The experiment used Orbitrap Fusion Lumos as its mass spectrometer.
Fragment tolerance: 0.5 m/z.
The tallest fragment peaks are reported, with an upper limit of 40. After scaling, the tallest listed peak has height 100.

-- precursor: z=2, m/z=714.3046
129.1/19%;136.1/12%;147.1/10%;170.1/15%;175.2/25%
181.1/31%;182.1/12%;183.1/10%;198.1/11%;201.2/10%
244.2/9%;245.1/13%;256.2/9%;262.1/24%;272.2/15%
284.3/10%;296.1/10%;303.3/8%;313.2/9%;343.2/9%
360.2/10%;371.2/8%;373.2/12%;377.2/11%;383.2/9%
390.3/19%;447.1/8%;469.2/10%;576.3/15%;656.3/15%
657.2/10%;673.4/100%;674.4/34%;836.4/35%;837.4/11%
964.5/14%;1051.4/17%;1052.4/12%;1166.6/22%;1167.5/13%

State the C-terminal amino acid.
Arginine, R.

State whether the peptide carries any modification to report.
Yes. Reportable: oxidation on M2.

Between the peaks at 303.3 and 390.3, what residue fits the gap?
Between the peaks lies a gap of 87.0, matching serine (S), for which the residue mass is 87.0.

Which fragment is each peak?
175.2 (y1) | 303.3 (y2) | 390.3 (y3) | 576.3 (y4) | 673.4 (y5) | 836.4 (y6) | 964.5 (y7) | 1051.4 (y8) | 1166.6 (y9) | 262.1 (b2) | 377.2 (b3) | 373.2 (y3-NH3) | 244.2 (b2-H2O) | 245.1 (b2-NH3) | 360.2 (b3-NH3) | 447.1 (b4-NH3) | 136.1 (imm Y) | 674.4 (y5 M+1) | 837.4 (y6 M+1) | 1052.4 (y8 M+1) | 1167.5 (y9 M+1)

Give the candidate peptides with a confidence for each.
#1 NM(ox)DSQYPWSQR, probability 99%

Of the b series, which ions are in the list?
b2 and b3.

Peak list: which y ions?
y1, y2, y3, y4, y5, y6, y7, y8 and y9.

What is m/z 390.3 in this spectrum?
The ion observed at m/z 390.3 is y3. It represents the last 3 residues (SQR), charge 1+.

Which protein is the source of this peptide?
LIM domain kinase 1 (Limk1, P53668), residues 427 to 437.